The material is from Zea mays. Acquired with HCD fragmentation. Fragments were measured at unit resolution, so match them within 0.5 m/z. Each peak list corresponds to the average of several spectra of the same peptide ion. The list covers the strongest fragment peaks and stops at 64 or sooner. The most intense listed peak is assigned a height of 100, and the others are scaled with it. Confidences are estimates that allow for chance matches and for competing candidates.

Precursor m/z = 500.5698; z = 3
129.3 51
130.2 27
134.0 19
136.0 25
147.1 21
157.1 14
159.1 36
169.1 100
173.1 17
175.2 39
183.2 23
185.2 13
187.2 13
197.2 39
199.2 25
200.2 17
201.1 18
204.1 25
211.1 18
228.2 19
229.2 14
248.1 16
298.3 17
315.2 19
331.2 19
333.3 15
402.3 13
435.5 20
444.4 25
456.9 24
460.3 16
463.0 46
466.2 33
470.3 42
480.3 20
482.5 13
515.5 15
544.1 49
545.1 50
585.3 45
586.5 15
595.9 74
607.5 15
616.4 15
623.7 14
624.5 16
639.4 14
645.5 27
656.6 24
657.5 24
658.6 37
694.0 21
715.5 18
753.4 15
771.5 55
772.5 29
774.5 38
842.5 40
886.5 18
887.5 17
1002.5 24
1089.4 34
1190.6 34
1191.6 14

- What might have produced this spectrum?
  IPVTSC[Carbamidomethyl]AWDHEGK, 0.99

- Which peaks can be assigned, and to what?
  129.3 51 none
130.2 27 none
134.0 19 none
136.0 25 none
147.1 21 y1
157.1 14 none
159.1 36 imm. W
169.1 100 none
173.1 17 none
175.2 39 none
183.2 23 a2
185.2 13 none
187.2 13 y2-NH3
197.2 39 none
199.2 25 none
200.2 17 none
201.1 18 none
204.1 25 y2
211.1 18 b2
228.2 19 none
229.2 14 none
248.1 16 none
298.3 17 none
315.2 19 y3-H2O
331.2 19 none
333.3 15 y3
402.3 13 none
435.5 20 none
444.4 25 none
456.9 24 none
460.3 16 none
463.0 46 y12³⁺
466.2 33 none
470.3 42 y4
480.3 20 b5-H2O
482.5 13 none
515.5 15 none
544.1 49 none
545.1 50 y9²⁺
585.3 45 y5
586.5 15 none
595.9 74 y10²⁺
607.5 15 none
616.4 15 none
623.7 14 none
624.5 16 none
639.4 14 none
645.5 27 y11²⁺
656.6 24 none
657.5 24 none
658.6 37 none
694.0 21 y12²⁺
715.5 18 none
753.4 15 none
771.5 55 y6
772.5 29 y6+i
774.5 38 none
842.5 40 y7
886.5 18 none
887.5 17 none
1002.5 24 y8
1089.4 34 y9
1190.6 34 y10
1191.6 14 y10+i